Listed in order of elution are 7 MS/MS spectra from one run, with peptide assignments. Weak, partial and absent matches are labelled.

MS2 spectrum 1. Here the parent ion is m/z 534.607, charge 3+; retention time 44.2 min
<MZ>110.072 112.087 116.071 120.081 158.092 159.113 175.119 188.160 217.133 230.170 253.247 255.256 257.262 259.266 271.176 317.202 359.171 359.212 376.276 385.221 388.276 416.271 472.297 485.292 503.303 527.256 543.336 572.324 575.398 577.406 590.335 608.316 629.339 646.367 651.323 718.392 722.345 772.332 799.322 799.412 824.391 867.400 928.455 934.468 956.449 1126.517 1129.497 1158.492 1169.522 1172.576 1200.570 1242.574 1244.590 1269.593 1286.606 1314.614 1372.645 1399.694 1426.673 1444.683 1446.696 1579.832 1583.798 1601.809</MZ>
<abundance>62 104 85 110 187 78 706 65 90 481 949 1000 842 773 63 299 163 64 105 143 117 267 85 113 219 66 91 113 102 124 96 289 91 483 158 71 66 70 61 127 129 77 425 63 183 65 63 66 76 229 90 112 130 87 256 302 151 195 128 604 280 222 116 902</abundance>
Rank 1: [TMT6plex]-SVSSQSEPFNLR + a sodium ion in place of a proton (+21.982 Da) (site open)
Probability correct: 90%
Other contenders: none
Ions assigned:
ion	m/z
y1	175.119
y5	646.367
b1	317.202
b2	416.271
b3	503.303
b4	590.335
b5	718.392
b7	956.449
b9	1200.570
b10	1314.614
y1-NH3	158.092
y2-NH3	271.176
y3-NH3	385.221
y5-NH3	629.339
y7-NH3	867.400
y10-NH3	1169.522
b3-H2O	485.292
b4-H2O	572.324
a2	388.276
a7	928.455
a9	1172.576
precursor	1601.809
int PFN	359.171
imm(R-NH3)	112.087
imm(F)	120.081
whole tag	230.170

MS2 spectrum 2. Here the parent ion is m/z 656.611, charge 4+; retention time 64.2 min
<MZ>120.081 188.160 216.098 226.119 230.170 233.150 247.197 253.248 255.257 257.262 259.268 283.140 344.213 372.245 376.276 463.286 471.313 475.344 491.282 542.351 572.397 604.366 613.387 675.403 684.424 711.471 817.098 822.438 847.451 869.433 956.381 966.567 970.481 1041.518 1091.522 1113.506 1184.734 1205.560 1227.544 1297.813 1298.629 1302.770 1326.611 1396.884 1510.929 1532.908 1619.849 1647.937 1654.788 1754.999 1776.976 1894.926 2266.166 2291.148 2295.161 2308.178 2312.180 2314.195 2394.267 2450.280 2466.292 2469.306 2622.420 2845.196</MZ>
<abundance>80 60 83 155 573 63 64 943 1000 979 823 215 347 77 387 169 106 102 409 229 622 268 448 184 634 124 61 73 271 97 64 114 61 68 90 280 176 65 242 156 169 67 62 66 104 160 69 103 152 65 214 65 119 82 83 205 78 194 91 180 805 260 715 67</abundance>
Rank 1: [TMT6plex]-NFLAGDEDNVISQIQRPVK[TMT6plex] and a sodium ion in place of a proton (+21.982 Da), position not fixed by the fragments
Probability correct: 90%
Other contenders: none
Ions assigned:
ion	m/z
y1	376.276
y2	475.344
y3	572.397
y8	1184.734
y9	1297.813
y10	1396.884
y11	1510.929
y12	1647.937
y13	1776.976
b1	344.213
b2	491.282
b3	604.366
b4	675.403
b6	847.451
b8	1113.506
b9	1227.544
b10	1326.611
b13	1654.788
y4-NH3	711.471
a2	463.286
imm(F)	120.081
whole tag	230.170

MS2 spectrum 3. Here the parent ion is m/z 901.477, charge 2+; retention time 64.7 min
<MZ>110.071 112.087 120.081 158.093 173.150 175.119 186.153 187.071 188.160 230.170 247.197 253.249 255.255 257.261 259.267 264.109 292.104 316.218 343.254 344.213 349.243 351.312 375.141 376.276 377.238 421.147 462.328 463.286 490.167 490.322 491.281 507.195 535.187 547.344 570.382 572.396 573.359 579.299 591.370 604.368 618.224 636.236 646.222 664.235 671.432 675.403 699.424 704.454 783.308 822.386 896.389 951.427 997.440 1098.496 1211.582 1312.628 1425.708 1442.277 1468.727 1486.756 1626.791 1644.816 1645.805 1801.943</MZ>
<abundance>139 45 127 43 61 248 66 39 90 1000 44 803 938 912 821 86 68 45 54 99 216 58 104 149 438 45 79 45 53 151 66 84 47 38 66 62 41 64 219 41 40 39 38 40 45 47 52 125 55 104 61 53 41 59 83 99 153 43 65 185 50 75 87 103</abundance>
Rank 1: [TMT6plex]-FLTLFENEN[Ammonia-loss]GHIR
Probability correct: 45%
Other contenders: [TMT6plex]-FLTLFEN[Ammonia-loss]ENGHIR (25%)
Same sequence; the site is what is uncertain.
Ions assigned (best match):
ion	m/z
y1	175.119
y5	579.299
y7	822.386
y8	951.427
y9	1098.496
y10	1211.582
y11	1312.628
y12	1425.708
b1	377.238
b2	490.322
b3	591.370
b4	704.454
y1-NH3	158.093
b3-H2O	573.359
a1	349.243
a2	462.328
precursor	1801.943
int N[Ammonia-loss]GH	292.104
int EN[Ammonia-loss]GH	421.147
imm(H)	110.071
imm(R-NH3)	112.087
imm(F)	120.081
whole tag	230.170

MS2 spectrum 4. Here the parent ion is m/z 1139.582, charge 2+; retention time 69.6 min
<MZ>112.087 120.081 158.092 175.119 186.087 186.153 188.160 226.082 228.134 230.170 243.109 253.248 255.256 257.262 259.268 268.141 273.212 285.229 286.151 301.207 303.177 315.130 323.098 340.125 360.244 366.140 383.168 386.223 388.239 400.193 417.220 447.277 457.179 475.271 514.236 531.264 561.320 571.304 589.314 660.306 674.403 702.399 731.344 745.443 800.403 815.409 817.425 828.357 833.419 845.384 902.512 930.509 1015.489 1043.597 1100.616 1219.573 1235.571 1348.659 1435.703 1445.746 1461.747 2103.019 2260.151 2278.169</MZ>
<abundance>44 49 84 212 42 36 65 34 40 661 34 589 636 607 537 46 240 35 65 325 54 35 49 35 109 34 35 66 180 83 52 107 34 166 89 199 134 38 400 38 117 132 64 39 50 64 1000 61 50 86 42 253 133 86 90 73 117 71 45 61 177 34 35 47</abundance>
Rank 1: none found

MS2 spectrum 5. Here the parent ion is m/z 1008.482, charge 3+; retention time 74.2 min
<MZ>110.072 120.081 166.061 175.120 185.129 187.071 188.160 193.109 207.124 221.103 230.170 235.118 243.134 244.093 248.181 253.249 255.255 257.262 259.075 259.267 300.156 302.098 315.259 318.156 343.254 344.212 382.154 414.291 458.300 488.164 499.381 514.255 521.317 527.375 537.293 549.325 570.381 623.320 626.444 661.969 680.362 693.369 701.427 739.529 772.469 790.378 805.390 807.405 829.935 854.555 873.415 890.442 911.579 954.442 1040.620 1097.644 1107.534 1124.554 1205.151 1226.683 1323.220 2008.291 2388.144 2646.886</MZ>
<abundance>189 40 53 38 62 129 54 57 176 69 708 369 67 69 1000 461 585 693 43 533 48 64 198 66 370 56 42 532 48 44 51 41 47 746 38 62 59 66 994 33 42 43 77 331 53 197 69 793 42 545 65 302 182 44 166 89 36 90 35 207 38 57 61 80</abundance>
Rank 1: [+229.1629]-IALVIDGEGELEMAC[+45.9877]PHM[+15.9949]PSSSSNSR selected as M+2
Probability correct: 40%
Other contenders: [+229.1629]-IALVIDGEGELEM[+15.9949]AC[+45.9877]PHMPSSSSNSR selected as M+2 (35%)
Same sequence; the site is what is uncertain.
Ions assigned (best match):
ion	m/z
y1	175.120
b1	343.254
b2	414.291
b3	527.375
b4	626.444
b5	739.529
b6	854.555
b7	911.579
b8	1040.620
b9	1097.644
b10	1226.683
a1	315.259
a3	499.381
int GEG	244.093
int GEL	300.156
int DGE	302.098
int PHM[+15.9949]	382.154
imm(H)	110.072
whole tag	230.170

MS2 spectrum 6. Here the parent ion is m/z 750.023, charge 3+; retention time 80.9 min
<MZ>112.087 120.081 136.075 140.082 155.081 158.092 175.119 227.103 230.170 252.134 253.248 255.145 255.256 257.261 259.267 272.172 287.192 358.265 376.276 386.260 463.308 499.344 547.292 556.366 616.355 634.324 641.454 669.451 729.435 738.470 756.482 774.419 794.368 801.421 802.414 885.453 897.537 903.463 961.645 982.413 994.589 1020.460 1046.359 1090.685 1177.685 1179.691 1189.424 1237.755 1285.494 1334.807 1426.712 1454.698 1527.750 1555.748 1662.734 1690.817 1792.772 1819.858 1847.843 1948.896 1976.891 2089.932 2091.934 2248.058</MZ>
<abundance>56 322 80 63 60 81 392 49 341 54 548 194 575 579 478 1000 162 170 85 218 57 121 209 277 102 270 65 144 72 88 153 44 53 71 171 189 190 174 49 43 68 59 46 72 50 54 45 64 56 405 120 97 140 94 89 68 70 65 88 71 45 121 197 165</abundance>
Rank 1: [TMT6plex]-GVLGLSFPGC[Methylthio]PETYEEPR plus a sodium ion in place of a proton (+21.982 Da), site not determined
Probability correct: 40%
Other contenders: none
Ions assigned:
ion	m/z
y1	175.119
y2	272.172
y6	794.368
b1	287.192
b2	386.260
b3	499.344
b4	556.366
b5	669.451
b6	756.482
b12	1454.698
b13	1555.748
b15	1847.843
b16	1976.891
y1-NH3	158.092
y2-NH3	255.145
b6-H2O	738.470
a2	358.265
a5	641.454
a12	1426.712
a13	1527.750
a15	1819.858
a16	1948.896
precursor	2248.058
imm(R-NH3)	112.087
imm(F)	120.081
imm(Y)	136.075
whole tag	230.170

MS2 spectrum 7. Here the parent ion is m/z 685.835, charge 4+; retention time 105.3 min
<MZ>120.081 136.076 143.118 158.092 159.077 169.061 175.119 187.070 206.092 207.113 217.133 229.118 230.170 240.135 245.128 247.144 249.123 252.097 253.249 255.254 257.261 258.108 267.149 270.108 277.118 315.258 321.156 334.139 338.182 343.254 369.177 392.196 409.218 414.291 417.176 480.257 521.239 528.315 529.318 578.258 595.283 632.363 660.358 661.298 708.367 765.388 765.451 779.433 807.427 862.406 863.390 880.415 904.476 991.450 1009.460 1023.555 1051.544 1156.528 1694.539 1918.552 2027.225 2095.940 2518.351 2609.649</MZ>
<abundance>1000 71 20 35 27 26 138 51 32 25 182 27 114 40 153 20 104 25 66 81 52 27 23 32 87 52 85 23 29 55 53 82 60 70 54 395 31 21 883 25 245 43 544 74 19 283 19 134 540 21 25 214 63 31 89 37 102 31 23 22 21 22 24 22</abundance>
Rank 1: [TMT6plex]-IADMFPFFEGTVFEN[Deamidated]GIDAAYR
Probability correct: 99%
Other contenders: none
Ions assigned:
ion	m/z
y1	175.119
y2	338.182
y3	409.218
y4	480.257
y5	595.283
y6	708.367
y7	765.388
y8	880.415
y9	1009.460
y10	1156.528
b1	343.254
b2	414.291
b3	529.318
b4	660.358
b5	807.427
b6	904.476
b7	1051.544
y1-NH3	158.092
y2-NH3	321.156
y3-NH3	392.196
y5-NH3	578.258
y8-H2O	862.406
y8-NH3	863.390
y9-H2O	991.450
a1	315.258
a4	632.363
a5	779.433
a7	1023.555
int GT	159.077
int AD	187.070
int FP-CO	217.133
int ID	229.118
int FP	245.128
int VF	247.144
int FE-CO	249.123
int DAA	258.108
int FE	277.118
int FEG	334.139
int PFFE	521.239
imm(F)	120.081
imm(Y)	136.076
whole tag	230.170

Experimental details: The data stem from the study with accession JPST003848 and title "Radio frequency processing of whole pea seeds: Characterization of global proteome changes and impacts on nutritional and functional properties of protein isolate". organism=Lathyrus oleraceus subsp. oleraceus. Experimental condition: material: seed protein isolate. Digestion was done with trypsin. Measured on Q Exactive.